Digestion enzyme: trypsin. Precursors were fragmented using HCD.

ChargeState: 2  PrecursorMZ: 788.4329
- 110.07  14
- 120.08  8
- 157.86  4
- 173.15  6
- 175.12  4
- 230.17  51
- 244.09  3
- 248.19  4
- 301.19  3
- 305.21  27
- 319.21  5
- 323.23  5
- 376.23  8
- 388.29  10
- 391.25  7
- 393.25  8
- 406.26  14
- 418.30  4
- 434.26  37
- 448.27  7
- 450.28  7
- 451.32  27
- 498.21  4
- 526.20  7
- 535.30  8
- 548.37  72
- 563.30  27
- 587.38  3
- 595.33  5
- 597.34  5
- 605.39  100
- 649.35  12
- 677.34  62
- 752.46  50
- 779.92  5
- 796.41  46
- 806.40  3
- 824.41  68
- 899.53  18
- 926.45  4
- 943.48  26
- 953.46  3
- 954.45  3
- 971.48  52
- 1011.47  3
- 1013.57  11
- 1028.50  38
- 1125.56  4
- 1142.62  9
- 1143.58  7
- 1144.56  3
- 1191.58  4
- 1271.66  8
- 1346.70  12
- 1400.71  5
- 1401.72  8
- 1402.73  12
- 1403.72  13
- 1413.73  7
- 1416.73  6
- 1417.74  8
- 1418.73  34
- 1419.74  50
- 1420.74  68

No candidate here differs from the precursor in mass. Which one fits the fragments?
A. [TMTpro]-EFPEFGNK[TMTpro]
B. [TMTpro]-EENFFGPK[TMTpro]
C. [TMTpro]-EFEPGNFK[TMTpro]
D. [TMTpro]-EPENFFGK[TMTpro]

B = [TMTpro]-EENFFGPK[TMTpro]. Matches (b and y ions) = 4 for A, 13 for B, 4 for C and 4 for D.

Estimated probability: 0.99
What each peak is: y1+ (451.32), y2+ (548.37), y3+ (605.39), y4+ (752.46), y5+ (899.53), y6+ (1013.57), y7+ (1142.62), b1+ (434.26), b2+ (563.30), b3+ (677.34), b4+ (824.41), b5+ (971.48), b6+ (1028.50), y3-H2O+ (587.38), b4-H2O+ (806.40), b5-H2O+ (953.46), b5-NH3+ (954.45), b6-NH3+ (1011.47), a1+ (406.26), a2+ (535.30), a3+ (649.35), a4+ (796.41), a5+ (943.48), precursor-NH3++ (779.92), int(EN) (244.09), immonium F (120.08), whole tag (305.21)